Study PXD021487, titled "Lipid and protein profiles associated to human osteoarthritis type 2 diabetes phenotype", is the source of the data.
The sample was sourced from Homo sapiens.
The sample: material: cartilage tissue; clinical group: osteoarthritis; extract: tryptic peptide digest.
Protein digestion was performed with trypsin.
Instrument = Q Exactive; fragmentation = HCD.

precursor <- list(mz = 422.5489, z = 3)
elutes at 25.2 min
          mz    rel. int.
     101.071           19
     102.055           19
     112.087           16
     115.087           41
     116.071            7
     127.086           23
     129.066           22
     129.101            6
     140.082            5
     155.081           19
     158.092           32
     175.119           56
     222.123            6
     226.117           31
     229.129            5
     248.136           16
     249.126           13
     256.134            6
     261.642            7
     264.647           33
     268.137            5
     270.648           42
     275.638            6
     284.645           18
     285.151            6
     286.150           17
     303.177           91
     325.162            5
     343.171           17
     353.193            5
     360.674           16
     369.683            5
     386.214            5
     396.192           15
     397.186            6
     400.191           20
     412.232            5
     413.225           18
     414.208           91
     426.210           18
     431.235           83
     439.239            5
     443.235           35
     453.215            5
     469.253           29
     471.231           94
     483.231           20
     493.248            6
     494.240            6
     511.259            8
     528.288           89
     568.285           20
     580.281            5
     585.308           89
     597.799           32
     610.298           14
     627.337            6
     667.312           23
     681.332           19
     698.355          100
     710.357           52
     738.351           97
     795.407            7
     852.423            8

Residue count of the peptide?
Peptide length = 13 residues.

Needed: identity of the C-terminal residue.
Arginine (R)

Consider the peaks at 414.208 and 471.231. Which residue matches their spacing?
A gap of 57.023 fits glycine (G), residue mass 57.021.

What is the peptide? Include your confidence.
AGERGPP(ox)GPQGAR
Conf.: very likely
Other possibilities: none in contention

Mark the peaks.
175.119 -> y1 +R; 303.177 -> y3 +GA; 431.235 -> y4 +Q; 528.288 -> y5 +P; 264.647 -> y5(2+); 585.308 -> y6 +G; 698.355 -> y7 +P(ox); 795.407 -> y8 +P; 852.423 -> y9 +G; 597.799 -> y12(2+) +GER; 129.066 -> b2 +AG; 414.208 -> b4 +ER; 471.231 -> b5 +G; 568.285 -> b6 +P; 284.645 -> b6(2+); 681.332 -> b7 +P(ox); 738.351 -> b8 +G; 369.683 -> b8(2+); 158.092 -> y1-NH3; 229.129 -> y2-NH3; 286.150 -> y3-NH3; 413.225 -> y4-H2O; 511.259 -> y5-NH3; 256.134 -> y5-NH3(2+); 397.186 -> b4-NH3; 453.215 -> b5-H2O; 275.638 -> b6-H2O(2+); 360.674 -> b8-H2O(2+); 101.071 -> a2; 386.214 -> a4; 443.235 -> a5; 710.357 -> a8; 127.086 -> GP-CO internal; 155.081 -> GP internal; 226.117 -> PQ internal; 325.162 -> GER-H2O internal; 343.171 -> GER internal; 400.191 -> GERG internal; 102.055 -> imm(E); 112.087 -> imm(R-NH3)

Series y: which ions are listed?
y1, y3, y4, y5, y6, y7, y8, y9 and y12.

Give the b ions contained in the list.
b2, b4, b5, b6, b7 and b8.

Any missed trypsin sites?
missed=1; after R4.